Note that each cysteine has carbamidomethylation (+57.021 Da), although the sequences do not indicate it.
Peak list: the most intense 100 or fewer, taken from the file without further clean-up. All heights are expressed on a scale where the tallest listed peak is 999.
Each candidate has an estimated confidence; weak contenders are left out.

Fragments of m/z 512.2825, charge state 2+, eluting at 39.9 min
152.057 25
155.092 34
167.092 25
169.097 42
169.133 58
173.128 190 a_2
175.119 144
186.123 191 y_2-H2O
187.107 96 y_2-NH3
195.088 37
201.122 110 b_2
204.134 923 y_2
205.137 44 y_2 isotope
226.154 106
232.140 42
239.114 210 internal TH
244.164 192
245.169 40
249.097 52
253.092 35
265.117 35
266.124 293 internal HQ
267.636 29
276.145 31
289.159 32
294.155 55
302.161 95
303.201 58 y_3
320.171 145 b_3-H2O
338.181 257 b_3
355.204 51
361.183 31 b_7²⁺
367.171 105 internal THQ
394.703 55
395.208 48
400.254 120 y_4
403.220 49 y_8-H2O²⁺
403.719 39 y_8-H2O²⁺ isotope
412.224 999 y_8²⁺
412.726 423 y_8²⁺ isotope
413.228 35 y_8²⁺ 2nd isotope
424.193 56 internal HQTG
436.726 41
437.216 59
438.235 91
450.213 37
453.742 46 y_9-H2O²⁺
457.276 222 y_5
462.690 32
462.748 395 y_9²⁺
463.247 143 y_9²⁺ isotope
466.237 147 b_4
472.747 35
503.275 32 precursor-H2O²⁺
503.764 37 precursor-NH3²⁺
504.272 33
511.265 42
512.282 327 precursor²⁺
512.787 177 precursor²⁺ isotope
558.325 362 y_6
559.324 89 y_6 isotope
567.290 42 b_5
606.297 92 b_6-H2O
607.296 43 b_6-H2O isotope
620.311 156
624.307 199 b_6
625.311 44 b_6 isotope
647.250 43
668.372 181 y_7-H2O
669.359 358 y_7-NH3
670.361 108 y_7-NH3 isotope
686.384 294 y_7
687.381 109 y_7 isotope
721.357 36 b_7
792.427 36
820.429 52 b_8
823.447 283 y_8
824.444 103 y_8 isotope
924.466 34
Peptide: VTHQTGPVGK [near certain]
Elemental formula: C44H74N14O14
Monoisotopic mass: 1022.5509 Da
Mass error: -0.4 ppm
Taxon: Ruegeria pomeroyi
Observed mass: 1022.550 Da
Specificity: one end was not made by the enzyme

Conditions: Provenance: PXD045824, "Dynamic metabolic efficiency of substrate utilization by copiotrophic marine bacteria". Species in the dataset: Alteromonas macleodii and Ruegeria pomeroyi DSS-3. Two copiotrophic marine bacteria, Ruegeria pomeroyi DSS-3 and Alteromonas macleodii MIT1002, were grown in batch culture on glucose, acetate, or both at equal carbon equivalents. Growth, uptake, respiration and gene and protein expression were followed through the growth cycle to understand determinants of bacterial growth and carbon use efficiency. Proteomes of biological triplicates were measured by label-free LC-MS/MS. The sample: strain: DSS-3; material: cells; medium: acetate. The sample was digested using trypsin. Instrument: Orbitrap Fusion.